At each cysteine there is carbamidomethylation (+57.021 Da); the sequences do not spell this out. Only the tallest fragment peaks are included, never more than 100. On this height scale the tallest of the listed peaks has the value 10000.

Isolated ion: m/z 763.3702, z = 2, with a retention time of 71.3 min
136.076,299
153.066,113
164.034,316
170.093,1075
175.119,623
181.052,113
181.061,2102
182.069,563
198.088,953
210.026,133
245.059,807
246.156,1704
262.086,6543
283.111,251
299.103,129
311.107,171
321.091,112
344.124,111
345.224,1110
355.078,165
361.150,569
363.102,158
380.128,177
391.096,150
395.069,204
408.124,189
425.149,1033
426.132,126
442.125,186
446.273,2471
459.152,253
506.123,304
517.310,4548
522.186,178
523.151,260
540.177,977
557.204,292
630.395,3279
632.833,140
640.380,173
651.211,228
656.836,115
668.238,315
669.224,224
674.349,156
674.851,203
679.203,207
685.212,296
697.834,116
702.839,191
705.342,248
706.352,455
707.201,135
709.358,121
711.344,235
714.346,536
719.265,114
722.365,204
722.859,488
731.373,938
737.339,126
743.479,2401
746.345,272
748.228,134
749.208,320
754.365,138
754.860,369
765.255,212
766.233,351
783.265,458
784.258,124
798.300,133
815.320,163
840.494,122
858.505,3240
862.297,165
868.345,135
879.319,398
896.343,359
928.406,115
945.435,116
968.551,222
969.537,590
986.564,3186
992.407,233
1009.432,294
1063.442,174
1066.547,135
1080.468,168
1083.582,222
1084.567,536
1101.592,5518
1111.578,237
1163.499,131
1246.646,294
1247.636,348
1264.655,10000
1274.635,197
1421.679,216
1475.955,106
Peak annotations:
m/z 175.12: y_1 +R
m/z 246.16: y_2 +A
m/z 345.22: y_3 +V
m/z 446.27: y_4 +T
m/z 517.31: y_5 +A
m/z 630.40: y_6 +L
m/z 743.48: y_7 +L
m/z 858.51: y_8 +D
m/z 986.56: y_9 +Q
m/z 1101.59: y_10 +D
m/z 1264.66: y_11 +Y
m/z 632.83: y_11(2+)
m/z 706.35: y_12(2+) +M[Oxidation]
m/z 262.09: b_2 +NM[Oxidation]
m/z 425.15: b_3 +Y
m/z 540.18: b_4 +D
m/z 668.24: b_5 +Q
m/z 783.27: b_6 +D
m/z 896.34: b_7 +L
m/z 1009.43: b_8 +L
m/z 1080.47: b_9 +A
m/z 840.49: y_8-H2O
m/z 968.55: y_9-H2O
m/z 969.54: y_9-NH3
m/z 1083.58: y_10-H2O
m/z 1084.57: y_10-NH3
m/z 1246.65: y_11-H2O
m/z 1247.64: y_11-NH3
m/z 674.35: y_12-CH4SO(2+)
m/z 697.83: y_12-NH3(2+)
m/z 198.09: b_2-CH4SO
m/z 245.06: b_2-NH3
m/z 361.15: b_3-CH4SO
m/z 408.12: b_3-NH3
m/z 523.15: b_4-NH3
m/z 651.21: b_5-NH3
m/z 719.27: b_6-CH4SO
m/z 765.26: b_6-H2O
m/z 766.23: b_6-NH3
m/z 879.32: b_7-NH3
m/z 945.44: b_8-CH4SO
m/z 992.41: b_8-NH3
m/z 1063.44: b_9-NH3
m/z 1163.50: b_10-H2O
m/z 731.37: precursor-CH4SO(2+)
m/z 754.37: precursor-H2O(2+)
m/z 754.86: precursor-NH3(2+)
m/z 283.11: internal M[Oxidation]Y-CO
m/z 311.11: internal M[Oxidation]Y
m/z 426.13: internal M[Oxidation]YD
m/z 522.19: internal YDQD
m/z 136.08: Y immonium
m/z 674.85: y_12-CH4SO(2+) iso1
Assignment: NM[Oxidation]YDQDLLATVAR
Confidence: 99%
Runners-up: none
Modified residues: oxidation on M2 | Theoretical neutral mass: 1524.7242 Da | Precursor error: +1.1 ppm | Intensity explained: 83% | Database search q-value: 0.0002 | Protein: Phospho-2-dehydro-3-deoxyheptonate aldolase (aroF, A0A916NUH4) | Position in protein: 199-211 | Order not shown by the fragments: none

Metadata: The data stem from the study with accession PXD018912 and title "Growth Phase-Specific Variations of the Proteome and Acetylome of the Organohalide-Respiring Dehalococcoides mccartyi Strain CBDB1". Organism: Dehalococcoides mccartyi CBDB1. The study examines how the proteome and the lysine acetylome of the organohalide-respiring bacterium Dehalococcoides mccartyi strain CBDB1 change across growth phases when it grows on 1,2,3-trichlorobenzene. Triplicate cultures were harvested in exponential and stationary phase. A second experiment also covered the inoculum and a control culture without electron acceptor, alongside transcript quantification of reductive dehalogenase genes. The sample: strain: CBDB1; material: cells; medium: carbonate-buffered synthetic medium with acetate, hydrogen and 1,2,3-trichlorobenzene. Digested with trypsin.